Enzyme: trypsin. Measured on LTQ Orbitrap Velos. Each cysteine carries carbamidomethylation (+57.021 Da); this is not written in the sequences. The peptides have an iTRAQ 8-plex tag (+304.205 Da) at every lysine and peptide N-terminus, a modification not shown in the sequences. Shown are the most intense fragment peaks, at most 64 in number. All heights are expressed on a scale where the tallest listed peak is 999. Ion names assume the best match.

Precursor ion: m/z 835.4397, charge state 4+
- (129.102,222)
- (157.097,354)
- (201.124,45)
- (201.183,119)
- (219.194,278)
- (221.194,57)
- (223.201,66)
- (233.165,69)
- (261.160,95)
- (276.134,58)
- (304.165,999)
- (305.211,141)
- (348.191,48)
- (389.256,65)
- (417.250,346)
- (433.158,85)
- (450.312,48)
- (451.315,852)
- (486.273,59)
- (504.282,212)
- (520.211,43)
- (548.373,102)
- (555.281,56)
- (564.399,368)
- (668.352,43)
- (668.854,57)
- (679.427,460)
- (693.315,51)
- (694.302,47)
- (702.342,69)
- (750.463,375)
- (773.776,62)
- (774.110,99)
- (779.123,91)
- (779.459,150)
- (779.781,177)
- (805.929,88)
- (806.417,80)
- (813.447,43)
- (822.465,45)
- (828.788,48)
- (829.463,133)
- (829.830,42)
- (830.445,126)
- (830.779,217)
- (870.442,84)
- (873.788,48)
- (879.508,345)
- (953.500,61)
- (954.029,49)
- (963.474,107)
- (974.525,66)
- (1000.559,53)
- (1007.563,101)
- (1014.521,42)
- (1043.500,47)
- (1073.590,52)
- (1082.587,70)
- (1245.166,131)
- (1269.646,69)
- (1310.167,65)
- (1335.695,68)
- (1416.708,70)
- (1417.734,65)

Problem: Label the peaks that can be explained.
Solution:
* 305.211 = cleaved tag
* 451.315 = y1+
* 504.282 = y6++
* 564.399 = y2+
* 679.427 = y3+
* 750.463 = y4+
* 830.445 = y16+++
* 830.779 = y16+++ isotope
* 879.508 = y5+
* 953.500 = b12-NH3++
* 1007.563 = y6+
* 1073.590 = y13-H2O++
* 1082.587 = y13++
* 1245.166 = y16++
* 1269.646 = y8+
* 1416.708 = y9+
* 1417.734 = y19++

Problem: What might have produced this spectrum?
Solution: ISSEEPDLTKDVFDFQEADIK
Certainty: 99%
Also possible: none

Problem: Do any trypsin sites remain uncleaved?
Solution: 1 altogether: after K10.

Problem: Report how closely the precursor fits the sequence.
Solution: Calc. m/z 835.4497, error -12.0 ppm.